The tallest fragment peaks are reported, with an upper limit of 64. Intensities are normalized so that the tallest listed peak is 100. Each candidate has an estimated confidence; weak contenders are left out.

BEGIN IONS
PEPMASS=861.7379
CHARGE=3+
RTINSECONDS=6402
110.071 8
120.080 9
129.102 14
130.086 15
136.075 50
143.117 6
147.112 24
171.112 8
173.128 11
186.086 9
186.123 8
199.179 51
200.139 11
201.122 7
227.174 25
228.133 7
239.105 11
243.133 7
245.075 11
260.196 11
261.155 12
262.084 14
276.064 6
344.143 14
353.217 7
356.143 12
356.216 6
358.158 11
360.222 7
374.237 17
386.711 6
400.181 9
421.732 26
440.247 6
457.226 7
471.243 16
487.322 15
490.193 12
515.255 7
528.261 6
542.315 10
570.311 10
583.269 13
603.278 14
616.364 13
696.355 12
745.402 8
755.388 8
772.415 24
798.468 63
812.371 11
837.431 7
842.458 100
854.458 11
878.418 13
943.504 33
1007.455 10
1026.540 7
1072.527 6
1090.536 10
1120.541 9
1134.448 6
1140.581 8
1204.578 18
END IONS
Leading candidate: LLEDVANVDC(cam)SYNM(ox)TPEELNIK
Reliability: confident
Other contenders: none
Modified residues: carbamidomethylation on C10 and oxidation on M14 | Precursor error: +1.5 ppm | Intensity explained: 72% | Bond coverage: 16 of 21 | Protein: D-3-phosphoglycerate dehydrogenase 1, chloroplastic (PGDH1, O49485) | Precursor neutral mass: 2582.192 Da | Residues whose order the peaks leave open: A6-N7, D9-Y12
Fragment ions: 147.112 is y1, 260.196 is y2, 374.237 is y3, 487.322 is y4, 616.364 is y5, 745.402 is y6, 842.458 is y7, 421.732 is y7^2+, 943.504 is y8, 1090.536 is y9, 1204.578 is y10, 227.174 is b2, 356.216 is b3, 471.243 is b4, 570.311 is b5, 755.388 is b7, 854.458 is b8, 129.102 is y1-H2O, 130.086 is y1-NH3, 1026.540 is y9-CH4SO, 1072.527 is y9-H2O, 1140.581 is y10-CH4SO, 837.431 is b8-NH3, 199.179 is a2, 542.315 is a5, 143.117 is internal VA-CO, 171.112 is internal VA, 186.086 is internal AN, 200.139 is internal LN-CO, 228.133 is internal LN, 243.133 is internal LE, 245.075 is internal ED, 262.084 is internal NM(ox), 276.064 is internal DC(cam), 344.143 is internal EDV, 356.143 is internal PEE, 358.158 is internal LED, 400.181 is internal DVAN, 457.226 is internal LEDV, 583.269 is internal PEELN, 696.355 is internal PEELNI, 136.075 is immonium Y

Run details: The study asks how loss of mitochondrial tRNA and ribosomal protein genes has reshaped the mitochondrial translation machinery, by comparing proteomes of purified mitochondria, purified chloroplasts and total leaf tissue across flowering plants with different mitochondrial gene content. Two biological replicates were taken per species and sample type. This subset holds the Arabidopsis thaliana purified chloroplast replicates. Cleaved with trypsin. Instrument and fragmentation method: Q Exactive HF, HCD.